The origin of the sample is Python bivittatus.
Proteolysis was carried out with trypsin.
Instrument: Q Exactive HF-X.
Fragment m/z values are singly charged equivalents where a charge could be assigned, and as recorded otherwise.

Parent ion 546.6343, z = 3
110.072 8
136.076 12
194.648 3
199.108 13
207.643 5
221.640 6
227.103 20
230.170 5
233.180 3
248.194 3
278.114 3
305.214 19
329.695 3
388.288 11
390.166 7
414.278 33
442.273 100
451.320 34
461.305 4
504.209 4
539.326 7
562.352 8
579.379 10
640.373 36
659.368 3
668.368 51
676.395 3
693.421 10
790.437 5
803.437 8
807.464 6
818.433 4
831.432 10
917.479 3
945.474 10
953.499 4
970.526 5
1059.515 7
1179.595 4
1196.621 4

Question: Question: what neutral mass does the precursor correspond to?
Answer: 1636.881 Da, which is the difference m/z − 1.00728 multiplied by 3.

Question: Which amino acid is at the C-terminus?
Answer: K (lysine).

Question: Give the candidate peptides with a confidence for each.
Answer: [TMTpro]-HPEYNNQK[TMTpro] [very strong]

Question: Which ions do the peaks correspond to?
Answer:
110.07: immonium H
136.08: immonium Y
199.11: PE-CO internal
221.64: b1++
227.10: PE internal
278.11: YN internal
305.21: intact tag
390.17: PEY internal
414.28: a1
442.27: b1
451.32: y1
504.21: PEYN internal
539.33: b2
562.35: y2-NH3
579.38: y2
640.37: a3
668.37: b3
676.40: y3-NH3
693.42: y3
790.44: y4-NH3
803.44: a4
807.46: y4
831.43: b4
917.48: a5
945.47: b5
953.50: y5-NH3
970.53: y5
1059.52: b6
1179.60: y7-NH3
1196.62: y7

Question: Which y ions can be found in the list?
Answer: y1, y2, y3, y4, y5 and y7.

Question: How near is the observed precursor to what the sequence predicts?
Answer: The mass error is -0.5 ppm, as the calculated m/z is 546.6346.

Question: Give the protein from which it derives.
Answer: Complement factor B-like (LOC103064663, A0A9F2WJ19), residues 79 to 86.